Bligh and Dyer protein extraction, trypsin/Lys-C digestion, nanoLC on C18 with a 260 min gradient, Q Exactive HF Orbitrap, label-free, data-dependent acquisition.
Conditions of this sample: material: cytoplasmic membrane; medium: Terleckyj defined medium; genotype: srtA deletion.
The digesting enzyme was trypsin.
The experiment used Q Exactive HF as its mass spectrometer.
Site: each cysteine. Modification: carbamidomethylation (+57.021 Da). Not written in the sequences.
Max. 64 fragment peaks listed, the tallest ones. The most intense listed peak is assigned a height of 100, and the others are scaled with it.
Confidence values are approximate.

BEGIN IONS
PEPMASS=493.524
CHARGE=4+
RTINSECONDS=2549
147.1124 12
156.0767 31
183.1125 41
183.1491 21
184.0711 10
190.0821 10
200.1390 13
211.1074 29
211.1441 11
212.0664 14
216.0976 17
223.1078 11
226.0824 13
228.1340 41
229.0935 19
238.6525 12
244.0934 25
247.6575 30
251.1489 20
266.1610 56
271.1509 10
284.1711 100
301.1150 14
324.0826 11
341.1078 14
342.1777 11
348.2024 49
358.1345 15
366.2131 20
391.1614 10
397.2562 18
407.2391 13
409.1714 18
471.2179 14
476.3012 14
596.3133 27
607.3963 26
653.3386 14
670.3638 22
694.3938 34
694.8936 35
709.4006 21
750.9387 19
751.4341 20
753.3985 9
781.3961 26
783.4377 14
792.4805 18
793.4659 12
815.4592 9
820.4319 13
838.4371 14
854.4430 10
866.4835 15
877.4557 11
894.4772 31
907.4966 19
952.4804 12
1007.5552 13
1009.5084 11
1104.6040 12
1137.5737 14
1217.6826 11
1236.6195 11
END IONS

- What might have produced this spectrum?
  LNNEINRPIN[Deamidated]GQIPLHK
P(correct): 90%
Could also be: LNNEINRPINGQ[Deamidated]IPLHK, 5%
These differ only in where the modification sits.

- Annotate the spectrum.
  {"y1": 147.1124, "a2": 200.1390, "b2-17": 211.1074, "b2": 228.1340, "y4^2": 247.6575, "y2-18": 266.1610, "y2": 284.1711, "int(N[Deamidated]GQ)": 301.1150, "b3": 342.1777, "int(PLH)": 348.2024, "int(NNE)": 358.1345, "y3": 397.2562, "b4": 471.2179, "y4-18": 476.3012, "y5": 607.3963, "y12^2": 694.3938, "y12^2 iso1": 694.8936, "y13^2": 750.9387, "y13^2 iso1": 751.4341, "y7": 792.4805, "y14^2": 815.4592, "b7": 854.4430, "y8": 907.4966, "b11": 1236.6195}

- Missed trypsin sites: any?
  Zero missed sites.

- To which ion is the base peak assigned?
  Ion: y2. m/z: 284.1711. Corresponds to the last 2 residues (HK), charge 1+.